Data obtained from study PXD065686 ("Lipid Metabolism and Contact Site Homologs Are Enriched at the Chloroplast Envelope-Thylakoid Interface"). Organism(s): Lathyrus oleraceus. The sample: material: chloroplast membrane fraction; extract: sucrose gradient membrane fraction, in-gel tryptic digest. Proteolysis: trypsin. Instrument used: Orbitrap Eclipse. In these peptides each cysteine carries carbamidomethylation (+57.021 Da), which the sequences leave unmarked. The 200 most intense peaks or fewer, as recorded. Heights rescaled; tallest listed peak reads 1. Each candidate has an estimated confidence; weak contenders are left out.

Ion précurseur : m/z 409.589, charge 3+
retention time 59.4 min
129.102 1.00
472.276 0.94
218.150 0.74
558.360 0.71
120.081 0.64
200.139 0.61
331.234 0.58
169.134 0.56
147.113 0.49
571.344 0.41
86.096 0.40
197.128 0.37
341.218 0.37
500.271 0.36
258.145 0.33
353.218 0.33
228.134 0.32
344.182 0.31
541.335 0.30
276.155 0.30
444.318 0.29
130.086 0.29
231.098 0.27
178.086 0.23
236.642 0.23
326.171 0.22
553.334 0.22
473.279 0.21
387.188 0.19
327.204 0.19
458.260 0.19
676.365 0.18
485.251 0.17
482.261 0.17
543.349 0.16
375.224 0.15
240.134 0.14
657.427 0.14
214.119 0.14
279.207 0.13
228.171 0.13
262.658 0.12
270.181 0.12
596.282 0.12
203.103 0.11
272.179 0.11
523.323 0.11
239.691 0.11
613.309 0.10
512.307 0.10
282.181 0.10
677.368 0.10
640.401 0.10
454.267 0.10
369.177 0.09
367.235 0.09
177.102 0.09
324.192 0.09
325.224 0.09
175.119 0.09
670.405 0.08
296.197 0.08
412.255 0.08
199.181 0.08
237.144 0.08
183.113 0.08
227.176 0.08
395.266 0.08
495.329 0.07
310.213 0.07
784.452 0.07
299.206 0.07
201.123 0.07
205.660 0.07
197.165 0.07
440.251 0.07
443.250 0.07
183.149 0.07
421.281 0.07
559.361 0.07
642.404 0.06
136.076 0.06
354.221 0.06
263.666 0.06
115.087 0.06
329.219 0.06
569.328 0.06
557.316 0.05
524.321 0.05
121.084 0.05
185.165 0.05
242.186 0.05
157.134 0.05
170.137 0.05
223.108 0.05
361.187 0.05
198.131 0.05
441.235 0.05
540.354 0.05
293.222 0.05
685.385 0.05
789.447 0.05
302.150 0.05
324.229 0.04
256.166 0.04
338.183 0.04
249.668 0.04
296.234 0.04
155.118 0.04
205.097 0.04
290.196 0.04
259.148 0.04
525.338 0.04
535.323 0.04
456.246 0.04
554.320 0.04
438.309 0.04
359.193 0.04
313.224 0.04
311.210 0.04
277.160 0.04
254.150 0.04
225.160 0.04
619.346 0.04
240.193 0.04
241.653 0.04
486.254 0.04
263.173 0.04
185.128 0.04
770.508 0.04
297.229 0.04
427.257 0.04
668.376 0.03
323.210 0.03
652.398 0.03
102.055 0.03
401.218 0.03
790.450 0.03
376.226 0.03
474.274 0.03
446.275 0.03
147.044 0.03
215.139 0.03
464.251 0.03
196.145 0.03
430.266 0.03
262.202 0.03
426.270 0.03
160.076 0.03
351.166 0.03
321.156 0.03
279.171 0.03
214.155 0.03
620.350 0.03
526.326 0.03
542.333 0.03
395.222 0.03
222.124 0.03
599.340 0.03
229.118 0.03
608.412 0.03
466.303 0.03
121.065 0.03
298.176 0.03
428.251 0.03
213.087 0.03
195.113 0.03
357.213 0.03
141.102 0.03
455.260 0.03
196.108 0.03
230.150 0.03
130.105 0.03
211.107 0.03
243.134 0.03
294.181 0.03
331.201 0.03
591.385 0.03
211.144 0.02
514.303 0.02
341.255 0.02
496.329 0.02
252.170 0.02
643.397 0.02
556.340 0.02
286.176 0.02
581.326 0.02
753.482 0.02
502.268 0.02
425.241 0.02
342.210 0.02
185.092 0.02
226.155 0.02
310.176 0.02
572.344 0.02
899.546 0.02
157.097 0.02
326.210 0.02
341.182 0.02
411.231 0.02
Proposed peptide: IKPVIGFPVEK (firm, 99%)
Modifications: none; Intensity explained: 32%; Bonds covered: 8 of 10; From protein: NADP-dependent oxidoreductase domain-containing protein (KIW84_055380, A0A9D4X078); Position in protein: 382-392
Fragment assignments:
imm(L/I): 86.096
imm(E): 102.055
imm(F): 120.081
imm(F) M+1: 121.084
y1-H2O: 129.102
y1-NH3: 130.086
y1-H2O M+1: 130.105
y1: 147.113
b4-NH3 2+: 211.144
b2-NH3: 225.160
y4 2+: 236.642
y4 2+ M+1: 237.144
b2: 242.186
y2-H2O: 258.145
y2-H2O M+1: 259.148
int. VIG: 270.181
y2: 276.155
y2 M+1: 277.160
b6-NH3 2+: 296.197
int. GFP: 302.150
y5 2+: 310.176
int. PVI: 310.213
int. KPV: 325.224
int. PVE: 326.171
y3-H2O: 357.213
int. PVIG: 367.235
y3: 375.224
y3 M+1: 376.226
int. GFPV: 401.218
b4-NH3: 421.281
b4: 438.309
y4-H2O: 454.267
y4: 472.276
y4 M+1: 473.279
int. PVIGF: 514.303
b6-NH3: 591.385
b6: 608.412
y5: 619.346
y5 M+1: 620.350
y6: 676.365
y6 M+1: 677.368
y7: 789.447
y7 M+1: 790.450
Likely also present: VKTELVNLLAK, charge 3, m/z 409.93; its peaks: y2 218.150, b2 228.171, b3 329.219, y3 331.234, y4 444.318, b4 458.260, y5 558.360, b5 571.344, y6 657.427, y7 770.508, b7 784.452